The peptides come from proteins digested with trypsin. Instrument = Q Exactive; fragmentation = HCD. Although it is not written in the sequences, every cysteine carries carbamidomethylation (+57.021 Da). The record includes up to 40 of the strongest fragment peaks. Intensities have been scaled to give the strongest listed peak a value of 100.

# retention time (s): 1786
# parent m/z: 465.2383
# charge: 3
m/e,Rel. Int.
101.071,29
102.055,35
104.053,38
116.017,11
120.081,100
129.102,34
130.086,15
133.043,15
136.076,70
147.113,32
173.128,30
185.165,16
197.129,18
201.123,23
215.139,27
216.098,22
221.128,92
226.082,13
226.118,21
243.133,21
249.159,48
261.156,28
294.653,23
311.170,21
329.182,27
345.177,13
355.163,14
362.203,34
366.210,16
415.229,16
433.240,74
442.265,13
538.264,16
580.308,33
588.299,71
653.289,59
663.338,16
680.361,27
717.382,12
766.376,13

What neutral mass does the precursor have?
Multiplying (m/z − 1.00728) by 3 gives a neutral mass of 1392.693 Da.

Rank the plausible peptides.
LSQIENEFATNK
Assignment confidence: high, 99%
Other candidates: none close

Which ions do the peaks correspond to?
101.071 -> imm(Q), 102.055 -> imm(E), 120.081 -> imm(F), 129.102 -> y1-H2O, 130.086 -> y1-NH3, 147.113 -> y1, 173.128 -> a2, 201.123 -> b2, 215.139 -> int. IE-CO, 216.098 -> int. SQ, 243.133 -> int. IE, 261.156 -> y2, 311.170 -> b3-H2O, 329.182 -> b3, 345.177 -> y3-NH3, 362.203 -> y3, 415.229 -> y4-H2O, 433.240 -> y4, 442.265 -> b4, 580.308 -> y5

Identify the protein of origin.
Tropomyosin (PSYICH_LOCUS13360, A0A9P0GJV2), residues 50 to 61.

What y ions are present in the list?
y1, y2, y3, y4 and y5.

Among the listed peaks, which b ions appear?
b2, b3 and b4.